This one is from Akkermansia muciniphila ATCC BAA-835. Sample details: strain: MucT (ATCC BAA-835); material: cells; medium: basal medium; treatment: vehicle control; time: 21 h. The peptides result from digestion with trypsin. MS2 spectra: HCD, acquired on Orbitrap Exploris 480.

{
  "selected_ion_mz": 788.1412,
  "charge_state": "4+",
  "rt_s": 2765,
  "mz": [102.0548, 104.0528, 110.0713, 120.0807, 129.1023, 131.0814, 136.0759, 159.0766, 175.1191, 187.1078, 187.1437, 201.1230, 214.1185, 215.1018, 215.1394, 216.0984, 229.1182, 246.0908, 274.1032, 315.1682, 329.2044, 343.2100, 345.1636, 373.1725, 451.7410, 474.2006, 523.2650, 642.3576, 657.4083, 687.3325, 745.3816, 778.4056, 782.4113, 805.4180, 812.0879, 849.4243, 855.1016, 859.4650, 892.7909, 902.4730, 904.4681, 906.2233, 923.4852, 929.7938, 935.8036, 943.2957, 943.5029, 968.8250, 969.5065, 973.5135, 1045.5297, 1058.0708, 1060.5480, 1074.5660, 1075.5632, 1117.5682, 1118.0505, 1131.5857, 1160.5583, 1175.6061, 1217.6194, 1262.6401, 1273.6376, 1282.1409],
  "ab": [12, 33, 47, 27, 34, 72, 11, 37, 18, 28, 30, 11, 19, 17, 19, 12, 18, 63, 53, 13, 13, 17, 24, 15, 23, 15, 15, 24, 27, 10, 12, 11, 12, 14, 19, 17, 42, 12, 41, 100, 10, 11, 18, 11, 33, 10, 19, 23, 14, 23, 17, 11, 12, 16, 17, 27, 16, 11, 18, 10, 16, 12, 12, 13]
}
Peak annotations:
y1 +R 175.12
y5 657.41
y5^2 329.20
y7 +SD 859.47
y9 +GE 1045.53
y9^2 523.27
y10 +D 1160.56
y11 +L 1273.64
y20^2 1117.57
y20^3 745.38
y21^3 +V 778.41
y22^2 +T 1217.62
y22^3 812.09
y23^2 +E 1282.14
y23^3 855.10
y24^3 +I 892.79
y25^3 +E 935.80
y26^3 +V 968.83
b2 +MN 246.09
b3 +V 345.16
b4 +E 474.20
internal DAS 274.10
internal VDAS 373.17
imm. E 102.05
imm. M 104.05
imm. F 120.08
Interpretation: MNVEIETVDASERFLAALDGESDPEKKR (prob. 90%)
Molecular formula: C133H217N37O49S
Theoretical neutral mass: 3148.5347 Da
From protein: GMP synthase (glutamine-hydrolyzing) (Amuc_0738, B2UQ39)
Neutral mass: 3148.536 Da
Residues the ladder does not order: M1-N2, D9-A17, G20-E21, S22-D23, P24-K27